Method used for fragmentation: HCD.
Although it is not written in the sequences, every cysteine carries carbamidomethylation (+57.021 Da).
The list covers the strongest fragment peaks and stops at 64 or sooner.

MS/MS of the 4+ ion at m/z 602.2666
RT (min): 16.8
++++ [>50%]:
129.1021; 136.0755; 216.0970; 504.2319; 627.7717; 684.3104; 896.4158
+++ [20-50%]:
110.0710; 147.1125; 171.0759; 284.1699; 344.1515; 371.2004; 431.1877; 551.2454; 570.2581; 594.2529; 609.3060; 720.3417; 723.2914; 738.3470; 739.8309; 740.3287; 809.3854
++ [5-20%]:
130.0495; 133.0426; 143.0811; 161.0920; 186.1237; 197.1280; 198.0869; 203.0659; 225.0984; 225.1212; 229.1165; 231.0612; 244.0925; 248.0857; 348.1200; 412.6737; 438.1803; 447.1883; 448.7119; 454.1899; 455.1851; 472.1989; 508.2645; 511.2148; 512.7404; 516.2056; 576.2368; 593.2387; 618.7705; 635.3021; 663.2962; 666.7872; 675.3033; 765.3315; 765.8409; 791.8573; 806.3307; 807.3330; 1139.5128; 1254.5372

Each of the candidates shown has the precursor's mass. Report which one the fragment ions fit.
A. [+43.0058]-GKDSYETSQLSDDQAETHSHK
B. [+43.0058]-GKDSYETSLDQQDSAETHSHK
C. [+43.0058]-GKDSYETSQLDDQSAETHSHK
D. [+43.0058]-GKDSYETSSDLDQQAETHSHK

C, [+43.0058]-GKDSYETSQLDDQSAETHSHK. Matched b and y ions by option: 17 for A, 19 for B, 22 for C and 14 for D.

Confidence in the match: confident, 99%
Assigned peaks:
147.1125 → y1
284.1699 → y2
371.2004 → y3
508.2645 → y4
609.3060 → y5
738.3470 → y6
809.3854 → y7
896.4158 → y8
448.7119 → y8^2
512.7404 → y9^2
1139.5128 → y10
570.2581 → y10^2
1254.5372 → y11
627.7717 → y11^2
684.3104 → y12^2
791.8573 → y14^2
344.1515 → b3
431.1877 → b4
216.0970 → b4^2
594.2529 → b5
723.2914 → b6
412.6737 → b7^2
129.1021 → y1-H2O
720.3417 → y6-H2O
504.2319 → y9-NH3^2
618.7705 → y11-H2O^2
675.3033 → y12-H2O^2
739.8309 → y13-NH3^2
576.2368 → b5-H2O
806.3307 → b7-H2O
447.1883 → b8-H2O^2
511.2148 → b9-H2O^2
203.0659 → int. DS
225.0984 → int. HS
229.1165 → int. LD
231.0612 → int. DD
244.0925 → int. DQ
455.1851 → int. ETHS
472.1989 → int. QLDD
110.0710 → imm H
136.0755 → imm Y
740.3287 → y13-NH3^2 isotope